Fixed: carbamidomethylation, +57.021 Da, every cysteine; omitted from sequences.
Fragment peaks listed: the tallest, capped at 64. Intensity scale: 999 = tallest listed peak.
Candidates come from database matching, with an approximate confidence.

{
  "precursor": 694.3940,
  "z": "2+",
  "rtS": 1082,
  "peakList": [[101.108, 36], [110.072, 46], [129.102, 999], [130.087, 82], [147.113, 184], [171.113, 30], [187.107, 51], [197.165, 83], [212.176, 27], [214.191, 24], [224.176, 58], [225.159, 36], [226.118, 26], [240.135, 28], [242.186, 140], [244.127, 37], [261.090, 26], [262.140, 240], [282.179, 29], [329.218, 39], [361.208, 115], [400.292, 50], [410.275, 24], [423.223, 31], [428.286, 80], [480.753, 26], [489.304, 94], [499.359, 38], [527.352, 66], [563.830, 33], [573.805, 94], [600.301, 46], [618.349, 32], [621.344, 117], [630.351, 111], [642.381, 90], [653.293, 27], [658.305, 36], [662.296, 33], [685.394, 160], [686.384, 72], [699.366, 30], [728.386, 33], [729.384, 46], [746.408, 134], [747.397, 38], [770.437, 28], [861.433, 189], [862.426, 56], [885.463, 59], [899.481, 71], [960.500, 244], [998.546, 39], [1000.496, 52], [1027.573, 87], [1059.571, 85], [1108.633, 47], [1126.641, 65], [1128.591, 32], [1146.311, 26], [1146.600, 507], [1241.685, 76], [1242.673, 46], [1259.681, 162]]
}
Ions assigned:
- 147.113: y1 +K
- 262.140: y2 +D
- 361.208: y3 +V
- 489.304: y4 +K
- 618.349: y5 +E
- 746.408: y6 +Q
- 861.433: y7 +D
- 960.500: y8 +V
- 480.753: y8++
- 1059.571: y9 +V
- 1146.600: y10 +S
- 573.805: y10++
- 1259.681: y11 +L
- 630.351: y11++
- 242.186: b2 +KL
- 329.218: b3 +S
- 428.286: b4 +V
- 527.352: b5 +V
- 642.381: b6 +D
- 770.437: b7 +Q
- 899.481: b8 +E
- 1027.573: b9 +K
- 1126.641: b10 +V
- 563.830: b10++
- 1241.685: b11 +D
- 621.344: b11++
- 129.102: y1-H2O
- 130.087: y1-NH3
- 244.127: y2-H2O
- 728.386: y6-H2O
- 729.384: y6-NH3
- 1128.591: y10-H2O
- 1242.673: y11-NH3
- 224.176: b2-H2O
- 225.159: b2-NH3
- 410.275: b4-H2O
- 1108.633: b10-H2O
- 101.108: a1
- 214.191: a2
- 400.292: a4
- 499.359: a5
- 685.394: parent-H2O++
- 187.107: int SV
Proposed peptide: KLSVVDQEKVDK
How sure: 99%
Modifications: none
Calculated mass: 1386.7718 Da
Precursor error: +1.2 ppm
Share of listed intensity explained: 85%
Bond coverage: 11 of 11
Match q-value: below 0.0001
Organism: Mus musculus
Stretches of unproven order: none

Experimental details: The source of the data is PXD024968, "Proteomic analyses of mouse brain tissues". Organism(s): Mus musculus. The digest was prepared with trypsin. Mass spectrometer: Q Exactive HF. Fragmentation method: HCD.